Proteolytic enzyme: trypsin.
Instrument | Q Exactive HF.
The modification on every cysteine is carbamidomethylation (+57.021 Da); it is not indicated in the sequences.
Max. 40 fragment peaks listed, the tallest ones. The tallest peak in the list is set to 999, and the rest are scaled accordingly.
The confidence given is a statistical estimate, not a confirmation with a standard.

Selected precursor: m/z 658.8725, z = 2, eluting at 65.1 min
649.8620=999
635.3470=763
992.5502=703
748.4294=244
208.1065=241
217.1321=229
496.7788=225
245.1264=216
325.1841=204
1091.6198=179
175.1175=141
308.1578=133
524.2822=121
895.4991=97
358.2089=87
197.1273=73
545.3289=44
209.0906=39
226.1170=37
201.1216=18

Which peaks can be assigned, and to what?
175.1175 (y1 +R), 635.3470 (y5), 748.4294 (y6 +L), 895.4991 (y7 +F), 992.5502 (y8 +P), 496.7788 (y8++), 1091.6198 (y9 +V), 226.1170 (b2 +QP), 325.1841 (b3 +V), 208.1065 (b2-H2O), 209.0906 (b2-NH3), 308.1578 (b3-NH3), 649.8620 (precursor-H2O++), 197.1273 (int. PV), 217.1321 (int. PF-CO), 245.1264 (int. PF), 358.2089 (int. PFL)

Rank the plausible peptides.
QPVPFLPSYLR
Probability correct: 0.99

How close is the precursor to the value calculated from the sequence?
m/z (calc) = 658.8717; error = +1.2 ppm.

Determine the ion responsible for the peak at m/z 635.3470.
mz=635.3470; ion=y5; description=the last 5 residues (PSYLR), charge 1+

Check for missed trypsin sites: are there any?
No site was missed.

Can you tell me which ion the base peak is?
It is precursor-H2O++ at m/z 649.8620: the whole peptide after loss of water.